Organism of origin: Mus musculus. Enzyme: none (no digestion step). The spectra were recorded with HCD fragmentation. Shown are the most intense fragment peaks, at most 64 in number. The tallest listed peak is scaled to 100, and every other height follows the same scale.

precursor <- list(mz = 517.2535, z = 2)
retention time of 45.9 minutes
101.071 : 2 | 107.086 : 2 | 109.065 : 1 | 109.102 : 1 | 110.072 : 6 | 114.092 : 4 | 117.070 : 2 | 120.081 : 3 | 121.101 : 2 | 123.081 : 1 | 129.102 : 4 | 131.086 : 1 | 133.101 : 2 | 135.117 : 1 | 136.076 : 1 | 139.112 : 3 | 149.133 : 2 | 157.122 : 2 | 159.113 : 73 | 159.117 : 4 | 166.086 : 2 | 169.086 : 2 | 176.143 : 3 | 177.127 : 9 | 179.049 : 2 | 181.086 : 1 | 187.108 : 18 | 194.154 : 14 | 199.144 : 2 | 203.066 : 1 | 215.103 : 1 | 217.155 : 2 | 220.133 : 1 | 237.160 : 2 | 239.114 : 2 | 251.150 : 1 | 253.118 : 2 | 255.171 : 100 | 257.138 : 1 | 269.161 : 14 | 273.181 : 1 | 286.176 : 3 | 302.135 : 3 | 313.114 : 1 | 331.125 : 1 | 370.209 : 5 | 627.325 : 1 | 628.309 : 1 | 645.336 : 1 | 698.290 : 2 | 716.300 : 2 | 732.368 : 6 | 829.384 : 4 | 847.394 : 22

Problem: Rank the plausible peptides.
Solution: SVDSQFTHL
Reliability: very strong
Lower-ranked matches: n/a

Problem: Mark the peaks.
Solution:
101.071,Q immonium
110.072,H immonium
114.092,y1-H2O
120.081,F immonium
159.113,a2
187.108,b2
203.066,internal-DS
215.103,internal-VD
239.114,internal-TH
251.150,y2-H2O
269.161,y2
302.135,b3
313.114,internal-DSQ-H2O
331.125,internal-DSQ
370.209,y3
627.325,y5-H2O
628.309,y5-NH3
645.336,y5
732.368,y6
829.384,y7-H2O
847.394,y7

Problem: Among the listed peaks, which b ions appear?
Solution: b2 and b3.

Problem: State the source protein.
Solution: Peroxiredoxin-2 (Prdx2, Q61171), residues 76 to 84 (not unique: other genes encoding it, 1).

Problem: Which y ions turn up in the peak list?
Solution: y2, y3, y5, y6 and y7.